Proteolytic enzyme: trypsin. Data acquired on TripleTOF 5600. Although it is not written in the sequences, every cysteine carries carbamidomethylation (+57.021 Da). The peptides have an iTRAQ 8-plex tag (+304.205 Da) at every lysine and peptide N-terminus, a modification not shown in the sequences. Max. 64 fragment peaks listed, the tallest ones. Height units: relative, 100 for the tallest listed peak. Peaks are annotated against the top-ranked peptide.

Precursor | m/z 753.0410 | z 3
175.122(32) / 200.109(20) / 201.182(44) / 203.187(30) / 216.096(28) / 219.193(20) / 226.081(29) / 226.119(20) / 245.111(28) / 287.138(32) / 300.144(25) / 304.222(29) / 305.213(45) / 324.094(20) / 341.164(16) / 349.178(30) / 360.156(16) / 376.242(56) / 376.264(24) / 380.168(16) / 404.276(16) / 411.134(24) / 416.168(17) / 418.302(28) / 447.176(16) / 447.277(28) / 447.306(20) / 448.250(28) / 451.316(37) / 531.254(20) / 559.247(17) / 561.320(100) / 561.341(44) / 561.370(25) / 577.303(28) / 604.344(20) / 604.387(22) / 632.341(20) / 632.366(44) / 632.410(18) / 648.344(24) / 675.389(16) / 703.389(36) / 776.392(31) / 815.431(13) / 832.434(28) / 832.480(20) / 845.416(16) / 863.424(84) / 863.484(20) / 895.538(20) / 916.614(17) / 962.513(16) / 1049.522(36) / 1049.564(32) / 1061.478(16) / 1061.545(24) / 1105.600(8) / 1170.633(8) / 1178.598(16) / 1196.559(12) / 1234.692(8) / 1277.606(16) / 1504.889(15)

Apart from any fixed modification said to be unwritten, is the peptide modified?
The answer is no.

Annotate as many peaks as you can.
b3: 561.320
y8: 863.424
tag ion: 305.213
b4: 632.366
y10: 1049.522
y1: 175.122
y7: 776.392
y3: 349.178
y5: 577.303
y4: 448.250
b6: 832.434
y6: 648.344
y11-H2O: 1178.598
y8-H2O: 845.416
b10-H2O: 1277.606
b6-NH3: 815.431

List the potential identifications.
1) AANAAENDFSVSQAEVSSR: 0.99